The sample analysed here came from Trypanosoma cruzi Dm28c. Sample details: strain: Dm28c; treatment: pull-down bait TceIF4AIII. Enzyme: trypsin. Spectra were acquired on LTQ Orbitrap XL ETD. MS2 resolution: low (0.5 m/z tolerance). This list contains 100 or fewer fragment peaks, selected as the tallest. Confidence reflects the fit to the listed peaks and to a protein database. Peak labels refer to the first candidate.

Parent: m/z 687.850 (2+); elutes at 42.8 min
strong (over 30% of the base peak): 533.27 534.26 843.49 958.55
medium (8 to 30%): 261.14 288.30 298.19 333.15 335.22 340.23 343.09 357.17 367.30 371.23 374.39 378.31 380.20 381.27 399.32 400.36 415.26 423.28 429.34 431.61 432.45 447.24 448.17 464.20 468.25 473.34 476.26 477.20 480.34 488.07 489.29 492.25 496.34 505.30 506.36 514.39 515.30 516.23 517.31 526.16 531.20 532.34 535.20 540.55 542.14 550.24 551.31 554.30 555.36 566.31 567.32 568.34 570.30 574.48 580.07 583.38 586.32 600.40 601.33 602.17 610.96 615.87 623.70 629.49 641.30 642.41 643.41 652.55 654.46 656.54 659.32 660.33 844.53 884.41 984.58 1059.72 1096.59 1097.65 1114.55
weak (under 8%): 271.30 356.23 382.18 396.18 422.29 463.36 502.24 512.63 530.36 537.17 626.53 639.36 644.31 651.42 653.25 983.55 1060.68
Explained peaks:
- y3, 261.14
- y4, 374.39
- y5, 473.34
- y6, 586.32
- y8, 843.49
- y8^2, 422.29
- y9, 958.55
- y10, 1059.72
- y10^2, 530.36
- b5, 532.34
- b10, 1114.55
- y4-H2O, 356.23
- b3-H2O, 298.19
- b4-H2O, 399.32
- b5-H2O, 514.39
- b8-H2O, 884.41
- b9-H2O, 983.55
- b10-H2O, 1096.59
- a3, 288.30
- y8+i, 844.53
- y10+i, 1060.68
- b10-H2O+i, 1097.65
Proposed sequence: ESVTDC[Carbamidomethyl]PIVIGGK, fairly confident
Formula: C58H99N15O21S
Calculated monoisotopic mass: 1373.6861 Da
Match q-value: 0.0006
Observed mass: 1373.685 Da